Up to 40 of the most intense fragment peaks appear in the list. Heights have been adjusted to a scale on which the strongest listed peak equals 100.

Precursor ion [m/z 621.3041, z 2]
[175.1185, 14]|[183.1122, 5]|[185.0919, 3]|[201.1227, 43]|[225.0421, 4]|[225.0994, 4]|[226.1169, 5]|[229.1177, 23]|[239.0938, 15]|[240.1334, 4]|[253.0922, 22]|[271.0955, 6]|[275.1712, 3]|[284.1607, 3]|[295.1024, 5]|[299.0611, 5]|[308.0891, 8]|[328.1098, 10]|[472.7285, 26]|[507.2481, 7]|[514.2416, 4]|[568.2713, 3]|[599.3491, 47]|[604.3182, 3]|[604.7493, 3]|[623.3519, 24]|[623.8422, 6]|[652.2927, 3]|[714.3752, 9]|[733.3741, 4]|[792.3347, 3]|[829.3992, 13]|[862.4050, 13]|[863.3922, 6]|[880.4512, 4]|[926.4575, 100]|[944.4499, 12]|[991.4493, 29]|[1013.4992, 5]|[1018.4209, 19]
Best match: DLSPDDPQVQK
Probability correct: 99%
Molecular formula: C52H84N14O21
Precursor mass error: +0.1 ppm
Explained intensity: 49%
Bonds covered: 6 of 10
Residues whose order the peaks leave open: D1-L2, P7-V9, Q10-K11
Ions assigned: {"int. SP": 185.0919, "a2": 201.1227, "int. PQ": 226.1169, "b2": 229.1177, "y2": 275.1712, "y9 2+": 507.2481, "y5": 599.3491, "int. PDDPQV": 652.2927, "y6": 714.3752, "y7": 829.3992, "y8": 926.4575}

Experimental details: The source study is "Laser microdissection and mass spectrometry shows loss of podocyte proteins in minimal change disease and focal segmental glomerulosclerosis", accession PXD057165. The biological source of the sample is Homo sapiens. The proteins were cleaved with trypsin. The instrument was Q Exactive.